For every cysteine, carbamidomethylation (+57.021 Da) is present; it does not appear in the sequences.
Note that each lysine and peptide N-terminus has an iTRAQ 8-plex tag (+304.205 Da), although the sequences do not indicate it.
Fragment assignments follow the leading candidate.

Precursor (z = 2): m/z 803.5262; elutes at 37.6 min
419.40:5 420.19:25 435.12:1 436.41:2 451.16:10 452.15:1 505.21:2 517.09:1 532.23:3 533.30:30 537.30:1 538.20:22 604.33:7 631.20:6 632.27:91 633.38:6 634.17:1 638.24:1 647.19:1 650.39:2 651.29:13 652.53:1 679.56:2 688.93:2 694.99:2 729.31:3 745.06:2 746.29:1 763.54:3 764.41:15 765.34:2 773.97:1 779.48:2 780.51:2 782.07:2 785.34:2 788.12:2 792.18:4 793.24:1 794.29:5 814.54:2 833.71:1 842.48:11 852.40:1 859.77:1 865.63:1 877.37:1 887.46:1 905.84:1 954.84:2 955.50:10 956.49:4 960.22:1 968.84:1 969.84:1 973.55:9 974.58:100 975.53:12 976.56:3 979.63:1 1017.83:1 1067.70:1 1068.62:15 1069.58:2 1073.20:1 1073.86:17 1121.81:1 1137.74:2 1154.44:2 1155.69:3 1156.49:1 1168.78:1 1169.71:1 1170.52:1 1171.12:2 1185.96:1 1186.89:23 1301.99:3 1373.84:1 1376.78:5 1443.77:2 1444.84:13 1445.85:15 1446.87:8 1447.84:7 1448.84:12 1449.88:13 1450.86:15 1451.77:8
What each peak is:
451.16	y1+ +K
538.20	y2+ +S
651.29	y3+ +L
764.41	y4+ +L
974.58	y6+ +PI
1186.89	y8+ +IV
420.19	b1+ +D
533.30	b2+ +I
632.27	b3+ +V
729.31	b4+ +P
842.48	b5+ +I
955.50	b6+ +L
1068.62	b7+ +L
1155.69	b8+ +S
505.21	a2+
604.33	a3+
452.15	y1+ M+1
765.34	y4+ M+1
975.53	y6+ M+1
1069.58	b7+ M+1
1156.49	b8+ M+1
What it could be:
* DIVPILLSK | 99%
Calculated mass: 1605.0327 Da | Precursor error: +3.2 ppm | Bond coverage: 8 of 8 | Protein's organism: Saccharomyces cerevisiae | Precursor neutral mass: 1605.038 Da | Residues whose order the peaks leave open: none

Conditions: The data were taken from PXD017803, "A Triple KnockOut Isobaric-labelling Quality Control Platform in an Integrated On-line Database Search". Sample: Saccharomyces cerevisiae. The peptides come from proteins digested with trypsin. Precursors were fragmented using CID. Fragments were measured at unit resolution, so match them within 0.5 m/z.